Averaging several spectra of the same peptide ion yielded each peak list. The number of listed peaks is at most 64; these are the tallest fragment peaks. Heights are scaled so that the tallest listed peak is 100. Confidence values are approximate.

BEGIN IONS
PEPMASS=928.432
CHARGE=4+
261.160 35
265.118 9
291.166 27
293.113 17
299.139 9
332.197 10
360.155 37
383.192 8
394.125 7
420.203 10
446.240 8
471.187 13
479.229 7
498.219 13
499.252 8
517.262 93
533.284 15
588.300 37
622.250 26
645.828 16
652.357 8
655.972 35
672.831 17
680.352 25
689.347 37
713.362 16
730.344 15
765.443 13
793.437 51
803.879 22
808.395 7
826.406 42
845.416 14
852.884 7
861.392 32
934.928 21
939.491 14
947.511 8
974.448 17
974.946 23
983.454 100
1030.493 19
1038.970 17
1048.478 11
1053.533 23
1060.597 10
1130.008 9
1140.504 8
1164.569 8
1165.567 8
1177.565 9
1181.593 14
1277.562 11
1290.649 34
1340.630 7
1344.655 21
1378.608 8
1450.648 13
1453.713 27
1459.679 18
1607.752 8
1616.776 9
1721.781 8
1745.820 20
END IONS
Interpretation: IFANPHLPGIDDYYEPFDFDYQNLHTAPEGSK - secure, 99%
Mods: none; Calculated mass: 3709.7001 Da; Protein: Respiratory nitrate reductase 1 beta chain (narH, P11349); Organism: Escherichia coli
Annotated peaks:
| m/z | ion |
|---|---|
| 291.166 | y3 |
| 517.262 | y5 |
| 588.300 | y6 |
| 689.347 | y7 |
| 826.406 | y8 |
| 939.491 | y9 |
| 1053.533 | y10 |
| 1181.593 | y11 |
| 1344.655 | y12 |
| 672.831 | y12^2 |
| 1459.679 | y13 |
| 730.344 | y13^2 |
| 803.879 | y14^2 |
| 1721.781 | y15 |
| 861.392 | y15^2 |
| 934.928 | y16^2 |
| 983.454 | y17^2 |
| 655.972 | y17^3 |
| 261.160 | b2 |
| 332.197 | b3 |
| 446.240 | b4 |
| 680.352 | b6 |
| 793.437 | b7 |
| 947.511 | b9 |
| 1060.597 | b10 |
| 1290.649 | b12 |
| 645.828 | b12^2 |
| 1453.713 | b13 |
| 1616.776 | b14 |
| 1745.820 | b15 |
| 499.252 | y5-H2O |
| 808.395 | y8-H2O |
| 1164.569 | y11-NH3 |
| 852.884 | y15-NH3^2 |
| 974.448 | y17-H2O^2 |
| 974.946 | y17-NH3^2 |
| 1038.970 | y18-H2O^2 |
| 1450.648 | y25-H2O^2 |
| 652.357 | a6 |
| 765.443 | a7 |
| 265.118 | internal-YE-CO |
| 293.113 | internal-YE |
| 360.155 | internal-PFD |
| 383.192 | internal-PGID |
| 394.125 | internal-DDY |
| 420.203 | internal-ANPH |
| 498.219 | internal-PGIDD |
| 622.250 | internal-PFDFD |
| 1165.567 | y11-NH3+i |

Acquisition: The sample under study is from Escherichia coli. The spectra were recorded with HCD fragmentation.